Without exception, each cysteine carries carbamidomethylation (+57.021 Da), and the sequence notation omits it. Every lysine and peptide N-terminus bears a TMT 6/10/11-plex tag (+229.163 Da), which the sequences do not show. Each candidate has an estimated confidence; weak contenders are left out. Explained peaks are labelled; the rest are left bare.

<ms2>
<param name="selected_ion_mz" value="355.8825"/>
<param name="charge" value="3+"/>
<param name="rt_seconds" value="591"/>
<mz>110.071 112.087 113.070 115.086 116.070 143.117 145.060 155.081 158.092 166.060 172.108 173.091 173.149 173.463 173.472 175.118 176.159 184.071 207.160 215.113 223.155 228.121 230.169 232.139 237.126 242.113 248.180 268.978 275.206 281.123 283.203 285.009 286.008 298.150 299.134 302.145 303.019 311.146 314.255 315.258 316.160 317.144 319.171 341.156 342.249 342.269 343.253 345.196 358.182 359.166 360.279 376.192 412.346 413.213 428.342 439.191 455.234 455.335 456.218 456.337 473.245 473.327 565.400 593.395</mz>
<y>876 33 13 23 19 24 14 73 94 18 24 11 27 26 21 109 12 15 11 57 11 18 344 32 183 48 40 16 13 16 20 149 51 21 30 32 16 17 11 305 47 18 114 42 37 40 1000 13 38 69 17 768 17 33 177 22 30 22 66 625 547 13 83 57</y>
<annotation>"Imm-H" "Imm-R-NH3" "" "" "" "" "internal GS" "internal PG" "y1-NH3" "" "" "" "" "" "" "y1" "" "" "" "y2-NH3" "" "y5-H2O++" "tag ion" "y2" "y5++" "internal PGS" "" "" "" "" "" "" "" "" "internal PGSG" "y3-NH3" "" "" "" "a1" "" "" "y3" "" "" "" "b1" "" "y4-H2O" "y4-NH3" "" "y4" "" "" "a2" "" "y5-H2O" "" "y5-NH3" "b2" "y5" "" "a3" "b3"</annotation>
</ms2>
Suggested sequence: LIHPGSGR
Estimated probability: 0.99
Formula: C44[13C]4H81N14[15N]O12
Theoretical neutral mass: 1064.6294 Da
Precursor mass error: -3.5 ppm
Matched intensity: 86%
Bond coverage: 7 of 7
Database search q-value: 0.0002
From protein: Adenylate kinase (ADK1, G0RY15)
Protein's organism: Chaetomium thermophilum
Residues the ladder does not order: none

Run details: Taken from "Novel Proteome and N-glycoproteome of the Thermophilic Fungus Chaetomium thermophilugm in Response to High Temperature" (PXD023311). Species: Thermochaetoides thermophila. Recorded for this sample: strain: CGMCC 3.17990; material: mycelium; medium: CCM medium; time: 3 days growth; temperature: 30, 50 and 55 °C mixed in one TMT set; fraction: 10. The proteins underwent trypsin digestion. Acquired on Q Exactive Plus with HCD.